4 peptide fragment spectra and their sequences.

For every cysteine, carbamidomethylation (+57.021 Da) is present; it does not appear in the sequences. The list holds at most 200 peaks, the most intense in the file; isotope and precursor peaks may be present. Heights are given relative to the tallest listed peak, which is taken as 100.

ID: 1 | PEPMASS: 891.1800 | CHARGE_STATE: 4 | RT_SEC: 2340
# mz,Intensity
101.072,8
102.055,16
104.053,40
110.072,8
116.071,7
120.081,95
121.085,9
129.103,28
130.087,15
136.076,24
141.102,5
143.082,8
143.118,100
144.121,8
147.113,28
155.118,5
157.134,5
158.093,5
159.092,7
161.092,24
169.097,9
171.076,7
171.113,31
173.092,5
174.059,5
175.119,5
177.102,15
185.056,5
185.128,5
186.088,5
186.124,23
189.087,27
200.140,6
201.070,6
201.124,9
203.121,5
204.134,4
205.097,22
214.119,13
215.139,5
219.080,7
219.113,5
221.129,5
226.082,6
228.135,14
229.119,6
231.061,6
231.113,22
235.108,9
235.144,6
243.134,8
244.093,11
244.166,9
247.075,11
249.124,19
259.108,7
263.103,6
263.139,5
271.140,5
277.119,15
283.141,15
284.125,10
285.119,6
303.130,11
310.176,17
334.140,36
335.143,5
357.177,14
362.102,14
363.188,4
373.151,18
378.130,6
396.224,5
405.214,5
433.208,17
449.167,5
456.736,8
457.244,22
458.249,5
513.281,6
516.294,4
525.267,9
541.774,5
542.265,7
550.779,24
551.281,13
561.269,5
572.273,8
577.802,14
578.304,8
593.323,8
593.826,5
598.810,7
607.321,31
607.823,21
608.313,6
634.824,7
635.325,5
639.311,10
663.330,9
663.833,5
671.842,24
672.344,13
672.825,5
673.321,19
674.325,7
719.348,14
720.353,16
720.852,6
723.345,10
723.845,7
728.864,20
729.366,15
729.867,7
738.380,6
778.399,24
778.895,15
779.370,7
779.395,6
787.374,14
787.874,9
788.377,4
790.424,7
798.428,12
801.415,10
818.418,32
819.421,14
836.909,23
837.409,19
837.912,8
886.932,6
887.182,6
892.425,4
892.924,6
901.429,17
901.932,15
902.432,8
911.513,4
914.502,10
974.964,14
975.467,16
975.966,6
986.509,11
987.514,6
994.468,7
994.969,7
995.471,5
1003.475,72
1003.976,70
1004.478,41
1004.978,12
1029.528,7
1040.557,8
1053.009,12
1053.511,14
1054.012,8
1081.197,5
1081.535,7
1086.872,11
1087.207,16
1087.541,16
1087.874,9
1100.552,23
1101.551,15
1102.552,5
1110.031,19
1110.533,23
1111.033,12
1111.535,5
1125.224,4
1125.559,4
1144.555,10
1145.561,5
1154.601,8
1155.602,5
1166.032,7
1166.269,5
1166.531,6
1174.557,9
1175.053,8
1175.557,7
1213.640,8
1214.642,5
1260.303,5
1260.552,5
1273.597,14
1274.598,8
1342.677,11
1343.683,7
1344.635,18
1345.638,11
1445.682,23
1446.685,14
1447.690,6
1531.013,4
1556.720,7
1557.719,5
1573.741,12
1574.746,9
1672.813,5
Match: TSNPYRVPANLENVGFEVQTAEDDLKTDFYK isolated at M+1
Match confidence: high, 90%
Theoretical neutral mass: 3559.7107 Da
Peak identities: 147.113 y1 | 310.176 y2 | 457.244 y3 | 572.273 y4 | 673.321 y5 | 801.415 y6 | 914.502 y7 | 1029.528 y8 | 1144.555 y9 | 1273.597 y10 | 1344.635 y11 | 672.825 y11^2 | 1445.682 y12 | 723.345 y12^2 | 1573.741 y13 | 787.374 y13^2 | 1672.813 y14 | 836.909 y14^2 | 901.429 y15^2 | 974.964 y16^2 | 1003.475 y17^2 | 1053.009 y18^2 | 1110.031 y19^2 | 1174.557 y20^2 | 1086.872 y28^3 | 189.087 b2 | 303.130 b3 | 719.348 b6 | 818.418 b7 | 986.509 b9 | 1100.552 b10 | 550.779 b10^2 | 1213.640 b11 | 607.321 b11^2 | 1342.677 b12 | 671.842 b12^2 | 728.864 b13^2 | 778.399 b14^2 | 129.103 y1-H2O | 130.087 y1-NH3 | 1556.720 y13-NH3 | 892.924 y15-NH3^2 | 994.468 y17-H2O^2 | 1166.032 y20-NH3^2 | 171.076 b2-H2O | 285.119 b3-H2O | 541.774 b10-H2O^2 | 542.265 b10-NH3^2 | 598.810 b11-NH3^2 | 663.330 b12-NH3^2 | 720.353 b13-NH3^2 | 161.092 a2 | 790.424 a7 | 141.102 PA-CO internal | 158.093 AN-CO internal | 169.097 PA internal | 173.092 TA internal | 177.102 GF-CO internal | 186.088 AN internal | 186.124 NV-CO internal | 200.140 NL-CO internal | 201.124 EV-CO internal | 205.097 GF internal | 214.119 NV internal | 215.139 LE-CO internal | 226.082 EN-H2O internal | 228.135 NL internal | 229.119 EV internal | 231.061 DD internal | 235.108 DF-CO internal | 243.134 LE internal | 244.093 EN internal | 249.124 FE-CO internal | 259.108 FE-H2O internal | 263.103 DF internal | 271.140 NVG internal | 277.119 FE internal | 283.141 PAN internal | 334.140 GFE internal | 357.177 NLE internal | 396.224 PANL internal | 433.208 VGFE internal | 516.294 PYRV internal | 525.267 PANLE internal | 639.311 PANLEN internal | 101.072 imm(Q) | 102.055 imm(E) | 120.081 imm(F) | 136.076 imm(Y) | 121.085 imm(F) isotope | 335.143 GFE internal isotope | 458.249 y3 isotope | 551.281 b10^2 isotope | 607.823 b11^2 isotope | 663.833 b12-NH3^2 isotope | 672.344 b12^2 isotope | 674.325 y5 isotope | 720.852 b13-NH3^2 isotope | 723.845 y12^2 isotope | 729.366 b13^2 isotope | 729.867 b13^2 2nd isotope | 778.895 b14^2 isotope | 779.395 b14^2 2nd isotope | 787.874 y13^2 isotope | 788.377 y13^2 2nd isotope | 819.421 b7 isotope | 837.409 y14^2 isotope | 837.912 y14^2 2nd isotope | 901.932 y15^2 isotope | 902.432 y15^2 2nd isotope | 975.467 y16^2 isotope | 975.966 y16^2 2nd isotope | 987.514 b9 isotope | 994.969 y17-H2O^2 isotope | 995.471 y17-H2O^2 2nd isotope | 1003.976 y17^2 isotope | 1004.478 y17^2 2nd isotope | 1004.978 y17^2 3rd isotope | 1053.511 y18^2 isotope | 1054.012 y18^2 2nd isotope | 1087.207 y28^3 isotope | 1087.541 y28^3 2nd isotope | 1087.874 y28^3 3rd isotope | 1101.551 b10 isotope | 1102.552 b10 2nd isotope | 1110.533 y19^2 isotope | 1111.033 y19^2 2nd isotope | 1111.535 y19^2 3rd isotope | 1145.561 y9 isotope | 1166.531 y20-NH3^2 isotope | 1175.053 y20^2 isotope | 1175.557 y20^2 2nd isotope | 1214.642 b11 isotope | 1274.598 y10 isotope | 1343.683 b12 isotope | 1345.638 y11 isotope | 1446.685 y12 isotope | 1447.690 y12 2nd isotope | 1557.719 y13-NH3 isotope | 1574.746 y13 isotope

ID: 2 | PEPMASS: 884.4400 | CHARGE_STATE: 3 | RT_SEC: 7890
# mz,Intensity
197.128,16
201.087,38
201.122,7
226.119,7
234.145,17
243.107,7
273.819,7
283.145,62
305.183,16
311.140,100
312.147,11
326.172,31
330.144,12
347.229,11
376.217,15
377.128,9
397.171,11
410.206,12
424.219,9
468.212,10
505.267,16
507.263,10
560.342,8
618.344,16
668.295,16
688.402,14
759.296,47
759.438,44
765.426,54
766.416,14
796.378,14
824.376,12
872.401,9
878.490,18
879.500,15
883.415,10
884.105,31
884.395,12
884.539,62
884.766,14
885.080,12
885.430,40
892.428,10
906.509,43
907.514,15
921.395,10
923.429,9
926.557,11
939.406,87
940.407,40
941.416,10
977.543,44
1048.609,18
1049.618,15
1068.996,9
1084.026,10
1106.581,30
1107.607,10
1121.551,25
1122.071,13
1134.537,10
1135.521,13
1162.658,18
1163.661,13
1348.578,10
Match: FYVPPTQEDGVDPVEAFAQNVLSK isolated at M+1
Match confidence: high, 85%
Other possibilities: FYVPPTQ(deam)EDGVDPVEAFAQNVLSK [very low, 5%]
Theoretical neutral mass: 2649.2962 Da
Peak identities under the best match: 234.145 y2 | 347.229 y3 | 560.342 y5 | 688.402 y6 | 759.438 y7 | 906.509 y8 | 977.543 y9 | 1106.581 y10 | 311.140 b2 | 410.206 b3 | 507.263 b4 | 283.145 a2 | 884.105 prec^3 | 326.172 PVE internal | 424.219 PPTQ internal | 668.295 PPTQED internal | 907.514 y8 isotope

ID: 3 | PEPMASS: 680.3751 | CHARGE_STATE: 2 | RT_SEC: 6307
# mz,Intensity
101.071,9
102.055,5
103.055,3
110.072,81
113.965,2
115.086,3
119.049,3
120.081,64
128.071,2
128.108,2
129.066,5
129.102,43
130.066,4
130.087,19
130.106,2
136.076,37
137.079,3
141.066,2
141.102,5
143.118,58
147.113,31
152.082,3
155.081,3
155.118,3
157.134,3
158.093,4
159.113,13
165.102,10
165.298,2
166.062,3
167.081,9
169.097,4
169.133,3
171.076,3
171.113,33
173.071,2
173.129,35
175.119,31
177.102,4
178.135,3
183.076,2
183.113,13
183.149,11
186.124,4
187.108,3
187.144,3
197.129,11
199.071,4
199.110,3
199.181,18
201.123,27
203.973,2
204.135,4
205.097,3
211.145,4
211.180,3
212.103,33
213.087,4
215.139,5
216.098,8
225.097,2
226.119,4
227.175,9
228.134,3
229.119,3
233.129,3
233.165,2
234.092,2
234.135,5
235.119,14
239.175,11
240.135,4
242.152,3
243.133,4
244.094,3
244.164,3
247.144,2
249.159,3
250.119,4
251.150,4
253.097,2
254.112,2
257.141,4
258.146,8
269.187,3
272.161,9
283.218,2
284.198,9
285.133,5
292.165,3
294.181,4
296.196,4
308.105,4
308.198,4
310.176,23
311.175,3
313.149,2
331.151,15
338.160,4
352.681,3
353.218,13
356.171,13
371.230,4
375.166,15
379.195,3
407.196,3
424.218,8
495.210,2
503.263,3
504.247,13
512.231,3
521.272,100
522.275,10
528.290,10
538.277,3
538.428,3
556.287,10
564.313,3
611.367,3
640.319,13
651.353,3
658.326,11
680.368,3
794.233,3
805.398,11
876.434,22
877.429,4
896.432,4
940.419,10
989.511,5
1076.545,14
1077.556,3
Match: GLLSLAFHPNYK
Match confidence: very high, 99%
Theoretical neutral mass: 1358.7347 Da
Peak identities: 147.113 y1 | 310.176 y2 | 424.218 y3 | 521.272 y4 | 658.326 y5 | 805.398 y6 | 876.434 y7 | 989.511 y8 | 1076.545 y9 | 171.113 b2 | 284.198 b3 | 371.230 b4 | 129.102 y1-H2O | 130.087 y1-NH3 | 292.165 y2-H2O | 407.196 y3-NH3 | 503.263 y4-H2O | 504.247 y4-NH3 | 353.218 b4-H2O | 143.118 a2 | 173.129 LS-CO internal | 183.113 LS-H2O internal | 199.181 LL-CO internal | 201.123 LS internal | 212.103 PN internal | 227.175 LL internal | 235.119 HP internal | 257.141 FH-CO internal | 272.161 SLA internal | 285.133 FH internal | 356.171 AFH internal | 375.166 PNY internal | 110.072 imm(H) | 120.081 imm(F) | 136.076 imm(Y) | 130.106 y1-H2O isotope | 137.079 imm(Y) isotope | 522.275 y4 isotope | 1077.556 y9 isotope

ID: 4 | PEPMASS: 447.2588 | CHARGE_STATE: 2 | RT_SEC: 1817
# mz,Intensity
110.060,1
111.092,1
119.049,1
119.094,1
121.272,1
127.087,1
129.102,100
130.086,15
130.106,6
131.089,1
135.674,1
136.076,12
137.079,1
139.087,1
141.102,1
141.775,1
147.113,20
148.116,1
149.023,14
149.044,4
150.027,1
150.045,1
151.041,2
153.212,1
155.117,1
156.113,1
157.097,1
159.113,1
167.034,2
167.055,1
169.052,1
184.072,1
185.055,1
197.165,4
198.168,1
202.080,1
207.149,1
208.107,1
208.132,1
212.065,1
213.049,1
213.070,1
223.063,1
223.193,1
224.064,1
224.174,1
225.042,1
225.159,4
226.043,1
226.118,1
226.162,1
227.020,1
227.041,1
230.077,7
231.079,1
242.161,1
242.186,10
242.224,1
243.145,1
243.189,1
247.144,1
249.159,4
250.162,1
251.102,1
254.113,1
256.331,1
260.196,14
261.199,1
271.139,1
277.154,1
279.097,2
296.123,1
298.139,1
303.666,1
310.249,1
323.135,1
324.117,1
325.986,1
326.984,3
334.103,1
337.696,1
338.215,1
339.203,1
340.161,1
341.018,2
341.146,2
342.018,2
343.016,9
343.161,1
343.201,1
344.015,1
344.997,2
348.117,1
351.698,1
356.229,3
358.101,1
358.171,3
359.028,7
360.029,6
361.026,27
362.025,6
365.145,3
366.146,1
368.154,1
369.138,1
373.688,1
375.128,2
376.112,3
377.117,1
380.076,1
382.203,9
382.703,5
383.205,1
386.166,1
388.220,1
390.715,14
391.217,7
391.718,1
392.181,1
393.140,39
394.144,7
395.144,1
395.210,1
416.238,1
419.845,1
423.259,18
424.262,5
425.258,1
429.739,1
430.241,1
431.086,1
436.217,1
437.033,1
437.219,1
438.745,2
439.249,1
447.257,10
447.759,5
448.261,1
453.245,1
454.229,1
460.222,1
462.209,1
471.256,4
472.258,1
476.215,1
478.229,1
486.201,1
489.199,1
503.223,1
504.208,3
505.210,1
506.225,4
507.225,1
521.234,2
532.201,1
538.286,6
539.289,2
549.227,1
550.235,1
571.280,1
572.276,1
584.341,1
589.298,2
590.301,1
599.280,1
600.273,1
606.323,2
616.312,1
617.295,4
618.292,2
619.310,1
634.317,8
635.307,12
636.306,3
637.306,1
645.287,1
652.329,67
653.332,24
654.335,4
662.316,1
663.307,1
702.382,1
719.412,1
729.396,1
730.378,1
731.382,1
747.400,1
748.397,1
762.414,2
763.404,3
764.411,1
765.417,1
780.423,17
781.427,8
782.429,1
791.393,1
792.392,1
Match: LKNDYLK
Match confidence: very high, 99%
Theoretical neutral mass: 892.5018 Da
Peak identities: 147.113 y1 | 260.196 y2 | 423.259 y3 | 538.286 y4 | 652.329 y5 | 780.423 y6 | 390.715 y6^2 | 242.186 b2 | 356.229 b3 | 471.256 b4 | 634.317 b5 | 747.400 b6 | 129.102 y1-H2O | 130.086 y1-NH3 | 635.307 y5-NH3 | 762.414 y6-H2O | 763.404 y6-NH3 | 382.203 y6-NH3^2 | 224.174 b2-H2O | 225.159 b2-NH3 | 338.215 b3-H2O | 339.203 b3-NH3 | 453.245 b4-H2O | 454.229 b4-NH3 | 616.312 b5-H2O | 617.295 b5-NH3 | 729.396 b6-H2O | 730.378 b6-NH3 | 606.323 a5 | 719.412 a6 | 438.745 prec-NH3^2 | 447.257 prec^2 | 202.080 ND-CO internal | 230.077 ND internal | 243.145 KN internal | 249.159 YL-CO internal | 251.102 DY-CO internal | 277.154 YL internal | 279.097 DY internal | 358.171 KND internal | 392.181 DYL internal | 393.140 NDY internal | 506.225 NDYL internal | 521.234 KNDY internal | 136.076 imm(Y) | 130.106 y1-H2O isotope | 131.089 y1-NH3 isotope | 137.079 imm(Y) isotope | 148.116 y1 isotope | 226.162 b2-NH3 isotope | 231.079 ND internal isotope | 243.189 b2 isotope | 250.162 YL-CO internal isotope | 261.199 y2 isotope | 382.703 y6-NH3^2 isotope | 383.205 y6-NH3^2 2nd isotope | 391.217 y6^2 isotope | 391.718 y6^2 2nd isotope | 394.144 NDY internal isotope | 395.144 NDY internal 2nd isotope | 424.262 y3 isotope | 439.249 prec-NH3^2 isotope | 447.759 prec^2 isotope | 448.261 prec^2 2nd isotope | 472.258 b4 isotope | 507.225 NDYL internal isotope | 539.289 y4 isotope | 636.306 y5-NH3 isotope | 637.306 y5-NH3 2nd isotope | 653.332 y5 isotope | 654.335 y5 2nd isotope | 731.382 b6-NH3 isotope | 748.397 b6 isotope | 764.411 y6-NH3 isotope | 765.417 y6-NH3 2nd isotope | 781.427 y6 isotope | 782.429 y6 2nd isotope

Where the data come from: Origin (species): Homo sapiens. The protease used was trypsin. Ion dissociation was performed by HCD.